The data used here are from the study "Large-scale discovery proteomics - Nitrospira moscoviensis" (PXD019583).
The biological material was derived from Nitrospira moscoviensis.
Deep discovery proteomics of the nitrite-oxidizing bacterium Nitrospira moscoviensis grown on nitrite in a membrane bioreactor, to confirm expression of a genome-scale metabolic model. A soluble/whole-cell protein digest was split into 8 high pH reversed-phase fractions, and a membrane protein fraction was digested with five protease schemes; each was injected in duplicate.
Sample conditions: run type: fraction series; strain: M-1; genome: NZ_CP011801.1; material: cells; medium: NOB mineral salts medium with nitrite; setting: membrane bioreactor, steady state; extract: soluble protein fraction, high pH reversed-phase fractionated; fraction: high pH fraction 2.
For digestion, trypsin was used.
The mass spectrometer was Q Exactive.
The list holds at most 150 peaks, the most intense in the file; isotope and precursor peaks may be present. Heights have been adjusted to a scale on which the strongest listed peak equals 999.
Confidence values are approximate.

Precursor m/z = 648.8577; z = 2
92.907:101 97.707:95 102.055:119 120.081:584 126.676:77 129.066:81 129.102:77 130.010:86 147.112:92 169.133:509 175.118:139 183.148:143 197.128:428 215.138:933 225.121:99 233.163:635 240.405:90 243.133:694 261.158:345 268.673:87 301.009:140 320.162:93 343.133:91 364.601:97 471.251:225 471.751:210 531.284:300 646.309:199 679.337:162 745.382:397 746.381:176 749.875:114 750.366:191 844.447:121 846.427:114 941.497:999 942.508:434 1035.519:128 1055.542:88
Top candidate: ELLPVVDNLER
Confidence: 0.99
Mods: none | Elemental formula: C57H97N15O19 | Monoisotopic mass: 1295.7085 Da | Matched intensity: 62% | Protein: Protein GrpE (grpE, A0A0K2GD65) | Residues: 93-103
Marked peaks:
ion	m/z
a1	102.055
PV-CO internal	169.133
y1	175.118
PV internal	197.128
a2	215.138
b2-H2O	225.121
b2	243.133
y8^2	471.251
y8^2 13C	471.751
y4	531.284
y5	646.309
y6	745.382
y6 13C	746.381
y7	844.447
y8	941.497
y8 13C	942.508